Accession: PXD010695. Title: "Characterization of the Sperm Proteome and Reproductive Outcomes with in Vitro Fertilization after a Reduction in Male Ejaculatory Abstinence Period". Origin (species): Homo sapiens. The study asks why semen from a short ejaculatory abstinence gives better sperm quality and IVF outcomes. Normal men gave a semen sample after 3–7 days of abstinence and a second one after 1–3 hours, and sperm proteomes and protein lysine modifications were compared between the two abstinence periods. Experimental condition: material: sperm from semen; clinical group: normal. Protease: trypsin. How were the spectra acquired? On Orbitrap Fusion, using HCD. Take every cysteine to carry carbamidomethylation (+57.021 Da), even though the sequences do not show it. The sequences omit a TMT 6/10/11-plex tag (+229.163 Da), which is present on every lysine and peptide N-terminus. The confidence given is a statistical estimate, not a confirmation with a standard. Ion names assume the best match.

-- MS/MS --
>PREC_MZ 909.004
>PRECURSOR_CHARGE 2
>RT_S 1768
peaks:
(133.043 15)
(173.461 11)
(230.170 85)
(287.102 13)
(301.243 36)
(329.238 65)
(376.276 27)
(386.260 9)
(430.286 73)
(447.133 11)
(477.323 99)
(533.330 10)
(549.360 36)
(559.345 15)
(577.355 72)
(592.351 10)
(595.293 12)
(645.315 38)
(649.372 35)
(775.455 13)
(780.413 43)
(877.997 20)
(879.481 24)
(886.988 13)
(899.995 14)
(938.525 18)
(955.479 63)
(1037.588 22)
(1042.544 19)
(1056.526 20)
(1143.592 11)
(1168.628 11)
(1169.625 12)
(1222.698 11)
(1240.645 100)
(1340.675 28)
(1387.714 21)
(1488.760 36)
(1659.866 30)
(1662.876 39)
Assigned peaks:
230.170 intact tag
301.243 a1
329.238 b1
376.276 y1
430.286 b2
477.323 y2
549.360 a3
559.345 b3-H2O
577.355 b3
592.351 y3
649.372 y4
775.455 b5
780.413 y5
879.481 y6
899.995 precursor-H2O(2+)
938.525 b6
1037.588 b7
1042.544 y7
1143.592 y8
1168.628 b8
1169.625 b8 M+1
1240.645 y9
1340.675 b10
1387.714 y10
1488.760 y11
Best match: VTFPTYVMGDTK
Estimated confidence: almost certain
PTMs: only the fixed ones; Chemical formula: C78[13C]8H135N15[15N]2O23S; Calculated monoisotopic mass: 1815.9847 Da; Matched intensity: 75%; Cleavages seen: 11 of 11; Organism: Homo sapiens; Observed mass: 1815.993 Da; Stretches of unproven order: none